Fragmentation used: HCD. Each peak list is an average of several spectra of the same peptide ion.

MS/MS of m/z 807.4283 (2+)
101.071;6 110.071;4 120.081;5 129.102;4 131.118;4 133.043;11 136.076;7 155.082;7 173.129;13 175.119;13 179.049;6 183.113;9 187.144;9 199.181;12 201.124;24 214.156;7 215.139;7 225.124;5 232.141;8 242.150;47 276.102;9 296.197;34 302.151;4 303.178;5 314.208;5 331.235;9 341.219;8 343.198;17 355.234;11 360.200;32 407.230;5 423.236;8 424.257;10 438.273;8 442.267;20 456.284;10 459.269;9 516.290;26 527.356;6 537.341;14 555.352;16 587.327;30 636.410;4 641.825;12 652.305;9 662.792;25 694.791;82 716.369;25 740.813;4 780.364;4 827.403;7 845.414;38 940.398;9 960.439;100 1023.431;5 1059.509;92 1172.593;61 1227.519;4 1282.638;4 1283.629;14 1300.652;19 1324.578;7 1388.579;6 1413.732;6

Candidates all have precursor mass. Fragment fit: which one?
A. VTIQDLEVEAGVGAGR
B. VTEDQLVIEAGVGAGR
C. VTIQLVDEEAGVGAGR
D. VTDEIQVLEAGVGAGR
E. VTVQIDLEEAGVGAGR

Answer C: VTIQLVDEEAGVGAGR.

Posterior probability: 99%
Interpreted peaks:
* 101.071 = imm(Q)
* 173.129 = a2
* 175.119 = y1
* 183.113 = b2-H2O
* 187.144 = TI-CO internal
* 201.124 = b2
* 214.156 = IQ-CO internal
* 215.139 = TI internal
* 232.141 = y2
* 242.150 = IQ internal
* 296.197 = b3-H2O
* 303.178 = y3
* 314.208 = b3
* 341.219 = QLV internal
* 343.198 = TIQ internal
* 355.234 = IQL internal
* 360.200 = y4
* 424.257 = b4-H2O
* 442.267 = b4
* 456.284 = TIQL internal
* 459.269 = y5
* 516.290 = y6
* 527.356 = a5
* 537.341 = b5-H2O
* 555.352 = b5
* 587.327 = y7
* 636.410 = b6-H2O
* 641.825 = y13-H2O++
* 716.369 = y8
* 827.403 = y9-H2O
* 845.414 = y9
* 960.439 = y10
* 1059.509 = y11
* 1172.593 = y12
* 1282.638 = y13-H2O
* 1283.629 = y13-NH3
* 1300.652 = y13
* 1413.732 = y14